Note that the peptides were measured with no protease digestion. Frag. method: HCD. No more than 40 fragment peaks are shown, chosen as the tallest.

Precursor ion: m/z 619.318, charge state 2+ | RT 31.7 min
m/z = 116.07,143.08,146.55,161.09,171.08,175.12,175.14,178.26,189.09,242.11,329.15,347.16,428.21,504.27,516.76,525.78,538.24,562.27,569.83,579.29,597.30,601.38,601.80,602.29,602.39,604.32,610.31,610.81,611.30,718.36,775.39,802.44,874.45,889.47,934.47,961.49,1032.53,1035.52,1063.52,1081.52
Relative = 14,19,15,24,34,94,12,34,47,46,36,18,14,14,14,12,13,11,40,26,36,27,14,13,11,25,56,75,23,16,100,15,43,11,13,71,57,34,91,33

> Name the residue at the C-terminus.
Arginine [R].

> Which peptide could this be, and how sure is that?
STASVGRFQER, 99%

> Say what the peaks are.
y1: 175.12
y4: 579.29
b2: 189.09
b4: 347.16
b9: 934.47
b10: 1063.52
y5-NH3: 718.36
y6-NH3: 775.39
y7-NH3: 874.45
y8-NH3: 961.49
y9-NH3: 1032.53
y9-NH3^2: 516.76
b2-H2O: 171.08
b3-H2O: 242.11
b4-H2O: 329.15
b5-H2O: 428.21
a2: 161.09
a10: 1035.52
p-H2O^2: 610.31
p-NH3^2: 610.81